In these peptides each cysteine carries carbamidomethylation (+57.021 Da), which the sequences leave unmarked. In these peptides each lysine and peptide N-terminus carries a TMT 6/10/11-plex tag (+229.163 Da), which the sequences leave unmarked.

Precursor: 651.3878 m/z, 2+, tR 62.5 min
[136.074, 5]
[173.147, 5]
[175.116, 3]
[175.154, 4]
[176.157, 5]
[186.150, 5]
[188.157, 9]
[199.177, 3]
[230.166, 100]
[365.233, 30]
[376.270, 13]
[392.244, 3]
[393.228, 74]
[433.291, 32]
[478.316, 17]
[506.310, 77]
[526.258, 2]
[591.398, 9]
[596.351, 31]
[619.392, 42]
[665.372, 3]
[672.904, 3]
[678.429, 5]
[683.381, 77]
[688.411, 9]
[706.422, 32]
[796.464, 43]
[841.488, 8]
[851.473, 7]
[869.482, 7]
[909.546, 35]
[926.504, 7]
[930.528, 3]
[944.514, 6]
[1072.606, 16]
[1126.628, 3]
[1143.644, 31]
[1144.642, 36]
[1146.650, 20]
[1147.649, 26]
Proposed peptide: YLISYGK
Assignment confidence: 99%
Also possible: none
PTMs: only the fixed ones; Molecular formula: C57[13C]8H102N10[15N]2O15; Monoisotopic mass: 1300.7797 Da; Backbone bonds with an ion: 6 of 6; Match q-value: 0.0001; Protein match: Inactive phospholipase C-like protein 2 (Plcl2, Q8K394); Location: 249-255; Taxon: Mus musculus; Observed mass: 1300.761 Da
Ion assignments:
136.074 imm. Y
230.166 whole tag
365.233 a1
376.270 y1
393.228 b1
433.291 y2
478.316 a2
506.310 b2
591.398 a3
596.351 y3
619.392 b3
665.372 y4-H2O
678.429 a4
683.381 y4
688.411 b4-H2O
706.422 b4
796.464 y5
841.488 a5
851.473 b5-H2O
869.482 b5
909.546 y6
926.504 b6

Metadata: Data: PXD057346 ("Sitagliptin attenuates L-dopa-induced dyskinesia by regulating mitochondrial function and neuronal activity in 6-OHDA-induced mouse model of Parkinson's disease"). Source species: Mus musculus. Conditions of this sample: run type: fraction series; material: striatum; mixed conditions: vehicle + L-dopa and sitagliptin + L-dopa; fraction: fraction 01. The sample was digested using trypsin. Acquired on Orbitrap Exploris 240 with HCD.